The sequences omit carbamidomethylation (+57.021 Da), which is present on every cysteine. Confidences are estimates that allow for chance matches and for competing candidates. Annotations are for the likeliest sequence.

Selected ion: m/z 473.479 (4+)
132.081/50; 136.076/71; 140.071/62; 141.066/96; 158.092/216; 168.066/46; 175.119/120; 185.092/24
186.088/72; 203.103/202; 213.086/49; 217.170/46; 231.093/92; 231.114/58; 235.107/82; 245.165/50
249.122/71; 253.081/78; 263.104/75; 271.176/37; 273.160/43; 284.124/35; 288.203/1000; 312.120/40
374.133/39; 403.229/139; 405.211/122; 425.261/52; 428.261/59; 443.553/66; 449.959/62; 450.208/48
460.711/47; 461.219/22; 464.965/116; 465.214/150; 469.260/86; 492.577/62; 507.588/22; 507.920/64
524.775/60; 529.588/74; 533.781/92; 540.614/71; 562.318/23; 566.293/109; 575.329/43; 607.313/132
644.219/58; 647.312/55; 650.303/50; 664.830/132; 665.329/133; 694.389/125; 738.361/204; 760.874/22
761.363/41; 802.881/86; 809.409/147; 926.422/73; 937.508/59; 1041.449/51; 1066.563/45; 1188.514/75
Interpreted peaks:
y1+ +R: 175.119
y2+ +I: 288.203
y3+ +D: 403.229
y4+ +Y: 566.293
y5+ +K: 694.389
y6+ +D: 809.409
y6++: 405.211
y7+ +K: 937.508
y7++: 469.260
y8+ +E: 1066.563
y8++: 533.781
y9++ +F: 607.313
y10++ +D: 664.830
y10+++: 443.553
y11++ +F: 738.361
y11+++: 492.577
y12++ +E: 802.881
b2+ +NA: 186.088
y2-NH3+: 271.176
y8-H2O++: 524.775
a2+: 158.092
int. FD-CO: 235.107
int. FD: 263.104
imm(Y): 136.076
y10++ 13C: 665.329
Possible identities:
1. NATEFDFEKDKYDIR (confident)
Monoisotopic mass: 1889.8796 Da; From protein: MORC family CW-type zinc finger protein 3 (MORC3, Q14149); Protein positions: 206-220; Precursor neutral mass: 1889.887 Da; Stretches of unproven order: N1-A2

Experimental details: Derived from Homo sapiens. Recorded for this sample: strain: LoVo. Protein cleavage by trypsin. Fragmentation type: HCD.